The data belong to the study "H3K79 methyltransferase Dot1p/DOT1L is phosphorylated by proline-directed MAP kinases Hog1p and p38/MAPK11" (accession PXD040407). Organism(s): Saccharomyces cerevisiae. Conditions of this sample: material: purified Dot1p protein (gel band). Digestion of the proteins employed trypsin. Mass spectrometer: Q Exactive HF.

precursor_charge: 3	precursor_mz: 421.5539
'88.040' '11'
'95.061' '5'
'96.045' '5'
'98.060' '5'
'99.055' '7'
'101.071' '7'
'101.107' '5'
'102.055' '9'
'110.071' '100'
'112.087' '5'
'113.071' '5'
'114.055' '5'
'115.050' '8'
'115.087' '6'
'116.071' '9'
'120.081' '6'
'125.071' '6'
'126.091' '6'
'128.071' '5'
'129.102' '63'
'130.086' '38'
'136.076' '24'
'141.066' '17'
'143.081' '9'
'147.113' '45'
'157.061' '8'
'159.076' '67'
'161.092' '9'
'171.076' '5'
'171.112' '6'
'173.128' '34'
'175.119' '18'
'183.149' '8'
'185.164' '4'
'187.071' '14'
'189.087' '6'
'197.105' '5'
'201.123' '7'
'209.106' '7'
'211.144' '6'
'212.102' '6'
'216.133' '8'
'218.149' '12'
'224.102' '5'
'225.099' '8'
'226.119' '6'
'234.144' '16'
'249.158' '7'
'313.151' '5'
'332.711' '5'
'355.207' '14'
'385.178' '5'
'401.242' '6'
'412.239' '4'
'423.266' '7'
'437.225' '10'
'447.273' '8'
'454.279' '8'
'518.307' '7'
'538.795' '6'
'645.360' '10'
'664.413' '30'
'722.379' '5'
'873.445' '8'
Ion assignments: 147.113 (y1 +K) | 218.149 (y2 +A) | 355.207 (y3 +H) | 454.279 (y4 +V) | 664.413 (y6 +PI) | 332.711 (y6^2) | 401.242 (y7^2 +H) | 538.795 (y10^2 +TSS) | 187.071 (b2 +DA) | 129.102 (y1-18) | 130.086 (y1-17) | 201.123 (y2-17) | 88.040 (a1) | 159.076 (a2) | 161.092 (int(TS-28)) | 171.076 (int(TS-18)) | 183.149 (int(PI-28)) | 189.087 (int(TS)) | 197.105 (int(SH-28)) | 211.144 (int(PI)) | 225.099 (int(SH)) | 447.273 (int(HPIV)) | 518.307 (int(PIVHA)) | 101.107 (K immonium) | 110.071 (H immonium)
Top hit: DATSSHPIVHAK - 99%
Chemical formula: C54H87N17O18
Backbone bonds with an ion: 7 of 11
Species: Saccharomyces cerevisiae
Neutral mass: 1261.640 Da
Order not fixed by the main ion series: D1-A2, T3-S5, P7-I8